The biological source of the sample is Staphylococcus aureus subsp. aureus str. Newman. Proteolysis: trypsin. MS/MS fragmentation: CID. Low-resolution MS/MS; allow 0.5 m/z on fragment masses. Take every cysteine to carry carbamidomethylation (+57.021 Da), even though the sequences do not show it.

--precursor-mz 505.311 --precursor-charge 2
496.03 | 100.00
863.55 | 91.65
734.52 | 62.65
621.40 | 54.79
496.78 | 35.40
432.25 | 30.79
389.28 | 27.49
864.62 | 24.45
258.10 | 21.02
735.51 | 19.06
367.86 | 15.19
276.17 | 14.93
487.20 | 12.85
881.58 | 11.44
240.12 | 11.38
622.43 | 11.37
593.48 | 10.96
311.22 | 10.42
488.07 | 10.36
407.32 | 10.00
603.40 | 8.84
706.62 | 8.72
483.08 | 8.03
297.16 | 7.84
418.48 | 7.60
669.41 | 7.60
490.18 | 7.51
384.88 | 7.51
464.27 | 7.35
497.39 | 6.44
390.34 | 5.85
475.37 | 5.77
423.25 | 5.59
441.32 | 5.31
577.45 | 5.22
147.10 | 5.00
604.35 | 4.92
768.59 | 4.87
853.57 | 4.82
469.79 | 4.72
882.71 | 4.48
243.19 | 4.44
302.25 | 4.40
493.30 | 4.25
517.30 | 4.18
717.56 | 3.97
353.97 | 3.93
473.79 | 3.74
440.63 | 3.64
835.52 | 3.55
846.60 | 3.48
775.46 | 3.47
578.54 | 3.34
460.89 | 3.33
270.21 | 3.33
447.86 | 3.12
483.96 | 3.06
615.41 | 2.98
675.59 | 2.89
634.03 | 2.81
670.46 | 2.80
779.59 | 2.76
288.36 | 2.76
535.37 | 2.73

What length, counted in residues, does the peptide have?
Residue count: 8.

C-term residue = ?
K = lysine.

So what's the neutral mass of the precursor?
1008.607 Da [(m/z − 1.00728) × 2].

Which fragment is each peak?
147.10 y1; 258.10 y2-H2O; 270.21 b2; 276.17 y2; 311.22 b5++; 367.86 b6++; 389.28 y3 or b3-H2O; 407.32 b3; 432.25 b7++; 496.03 prec-H2O++; 603.40 y5; 621.40 b5; 622.43 b5 13C; 717.56 b6-NH3; 734.52 b6; 735.51 b6 13C; 846.60 b7-NH3; 853.57 y7; 863.55 b7; 864.62 b7 13C

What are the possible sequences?
RLHTILEK (confidence 99%)

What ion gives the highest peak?
It is prec-H2O++ at m/z 496.03: the whole peptide after loss of water.